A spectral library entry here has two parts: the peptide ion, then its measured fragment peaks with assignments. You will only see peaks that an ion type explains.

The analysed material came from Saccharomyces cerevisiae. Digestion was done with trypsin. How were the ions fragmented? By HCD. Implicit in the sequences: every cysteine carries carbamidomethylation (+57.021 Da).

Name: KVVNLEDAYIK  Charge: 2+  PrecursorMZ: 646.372
1) (129.103, 100%) = y1-18
2) (130.087, 23%) = y1-17
3) (136.077, 45%) = imm(Y)
4) (147.114, 44%) = y1
5) (228.173, 15%) = b2
6) (260.199, 19%) = y2
7) (494.303, 10%) = y4
8) (637.860, 8%) = precursor-17(2+)
9) (738.374, 9%) = y6
10) (851.453, 12%) = y7
11) (869.481, 10%) = b8
12) (965.501, 18%) = y8
13) (1032.540, 14%) = b9
14) (1064.564, 38%) = y9
15) (1163.636, 13%) = y10
Probability: 0.99

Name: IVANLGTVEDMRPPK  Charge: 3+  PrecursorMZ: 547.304
1) (129.103, 38%) = y1-18
2) (147.114, 18%) = y1
3) (158.094, 10%) = internal-AN-28
4) (171.114, 9%) = y3(2+)
5) (173.130, 25%) = internal-TV-28
6) (185.167, 100%) = a2
7) (186.089, 41%) = internal-AN
8) (200.141, 13%) = internal-NL-28
9) (201.126, 35%) = internal-TV
10) (213.162, 37%) = b2
11) (228.136, 10%) = internal-NL
12) (229.120, 16%) = internal-VE
13) (244.168, 11%) = y2
14) (285.159, 15%) = internal-VAN
15) (299.175, 9%) = internal-ANL
16) (341.222, 24%) = y3
17) (497.326, 10%) = y4
18) (565.294, 24%) = y10(2+)
19) (621.837, 23%) = y11(2+)
20) (628.367, 33%) = y5
21) (678.858, 14%) = y12(2+)
22) (705.372, 16%) = y13-18(2+)
23) (705.865, 11%) = y13-17(2+)
24) (714.377, 49%) = y13(2+)
25) (743.396, 23%) = y6
26) (763.912, 17%) = y14(2+)
27) (872.439, 46%) = y7
28) (879.501, 10%) = b9-18
29) (971.509, 25%) = y8
30) (1072.557, 13%) = y9
31) (1129.580, 47%) = y10
Probability: 0.99

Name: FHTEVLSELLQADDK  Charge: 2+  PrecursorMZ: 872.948
1) (110.072, 10%) = imm(H)
2) (120.082, 16%) = imm(F)
3) (129.103, 13%) = y1-18
4) (147.114, 11%) = y1
5) (201.125, 10%) = internal-LS
6) (215.141, 10%) = internal-EL-28
7) (229.120, 7%) = internal-EV
8) (243.136, 10%) = internal-EL
9) (257.142, 20%) = a2
10) (262.142, 11%) = y2
11) (285.137, 100%) = b2
12) (312.158, 18%) = internal-TEV-18
13) (330.170, 16%) = internal-TEV
14) (386.186, 18%) = b3
15) (448.209, 13%) = y4
16) (497.220, 7%) = b4-18
17) (515.231, 12%) = b4
18) (576.269, 18%) = y5
19) (614.300, 15%) = b5
20) (689.355, 10%) = y6
21) (727.384, 8%) = b6
22) (790.409, 12%) = y14-18(2+)
23) (799.415, 18%) = y14(2+)
24) (802.439, 9%) = y7
25) (863.945, 32%) = precursor-18(2+)
26) (1018.516, 26%) = y9
27) (1131.601, 28%) = y10
28) (1230.672, 12%) = y11
29) (1359.715, 18%) = y12
30) (1442.748, 10%) = y13-18
31) (1460.763, 43%) = y13
Probability: 0.99

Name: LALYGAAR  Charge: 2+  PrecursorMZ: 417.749
1) (86.097, 100%) = imm(L/I)
2) (136.077, 18%) = imm(Y)
3) (157.135, 37%) = a2
4) (158.094, 3%) = y1-17
5) (175.121, 12%) = y1
6) (185.131, 31%) = b2
7) (200.105, 1%) = internal-GAA
8) (221.094, 2%) = internal-YG
9) (229.132, 5%) = y2-17
10) (246.159, 1%) = y2
11) (249.162, 9%) = internal-LY-28
12) (269.145, 1%) = y5(2+)
13) (277.158, 2%) = internal-LY
14) (292.132, 3%) = internal-YGA
15) (298.216, 3%) = b3
16) (300.170, 2%) = y3-17
17) (317.197, 2%) = y3
18) (334.180, 2%) = internal-LYG
19) (357.193, 4%) = y4-17
20) (363.171, 1%) = internal-YGAA
21) (374.219, 34%) = y4
22) (520.257, 3%) = y5-17
23) (537.284, 45%) = y5
24) (650.369, 32%) = y6
25) (721.407, 17%) = y7
Probability: 0.99